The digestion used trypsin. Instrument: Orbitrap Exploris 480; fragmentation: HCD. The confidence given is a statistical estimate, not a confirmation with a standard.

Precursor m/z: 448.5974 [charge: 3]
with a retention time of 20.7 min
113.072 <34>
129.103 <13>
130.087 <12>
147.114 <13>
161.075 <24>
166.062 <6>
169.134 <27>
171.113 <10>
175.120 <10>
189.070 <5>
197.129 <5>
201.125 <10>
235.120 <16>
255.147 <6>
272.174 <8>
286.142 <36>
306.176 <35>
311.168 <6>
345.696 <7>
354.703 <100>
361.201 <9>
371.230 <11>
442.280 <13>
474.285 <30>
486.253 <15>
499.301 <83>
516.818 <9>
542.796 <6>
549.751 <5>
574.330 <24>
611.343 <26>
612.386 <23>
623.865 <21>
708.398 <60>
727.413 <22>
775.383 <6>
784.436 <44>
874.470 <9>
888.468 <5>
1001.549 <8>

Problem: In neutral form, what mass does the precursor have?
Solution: The neutral mass is 1342.770 Da, from (m/z − 1.00728) × 3.

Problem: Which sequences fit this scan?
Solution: PVDYKRPDILK, 0.99

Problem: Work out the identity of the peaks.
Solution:
* 129.103 = y1-H2O
* 130.087 = y1-NH3
* 147.114 = y1
* 169.134 = a2
* 197.129 = b2
* 486.253 = b8²⁺
* 516.818 = y8²⁺
* 542.796 = b9²⁺
* 574.330 = y9²⁺
* 623.865 = y10²⁺

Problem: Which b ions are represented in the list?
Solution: b2, b8 and b9.

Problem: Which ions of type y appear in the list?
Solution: y1, y8, y9 and y10.

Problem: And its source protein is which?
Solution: Small ribosomal subunit protein bS18 (rpsR, A0A4P6HMZ9, Solidesulfovibrio carbinolicus), residues 23 to 33.